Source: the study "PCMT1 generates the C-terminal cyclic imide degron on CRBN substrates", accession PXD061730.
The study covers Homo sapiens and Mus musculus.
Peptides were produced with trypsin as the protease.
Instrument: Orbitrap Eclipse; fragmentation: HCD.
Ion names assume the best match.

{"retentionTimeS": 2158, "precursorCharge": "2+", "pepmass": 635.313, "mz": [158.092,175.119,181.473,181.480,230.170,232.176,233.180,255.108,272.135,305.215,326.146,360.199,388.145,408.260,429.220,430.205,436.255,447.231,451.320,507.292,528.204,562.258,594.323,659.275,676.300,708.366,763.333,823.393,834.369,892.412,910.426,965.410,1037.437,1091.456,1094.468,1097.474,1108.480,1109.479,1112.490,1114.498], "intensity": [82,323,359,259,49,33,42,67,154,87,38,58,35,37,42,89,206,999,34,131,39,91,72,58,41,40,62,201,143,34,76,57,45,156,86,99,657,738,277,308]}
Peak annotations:
ion	m/z
y1-NH3	158.092
y1	175.119
y2-NH3	272.135
tag ion	305.215
y3	360.199
int(ASND)	388.145
a1	408.260
y4-H2O	429.220
y4-NH3	430.205
b1	436.255
y4	447.231
b2	507.292
y5	562.258
b3	594.323
y6-NH3	659.275
y6	676.300
b4	708.366
y7	763.333
b5	823.393
y8	834.369
b6-H2O	892.412
b6	910.426
Match: (tmtpro)-MASNDSANR
How sure: very high, 99%
Other contenders: n/a
PTMs: a TMTpro tag on the N-terminus
Chemical formula: C43[13C]7H85N15[15N]2O19S
Explained intensity: 48%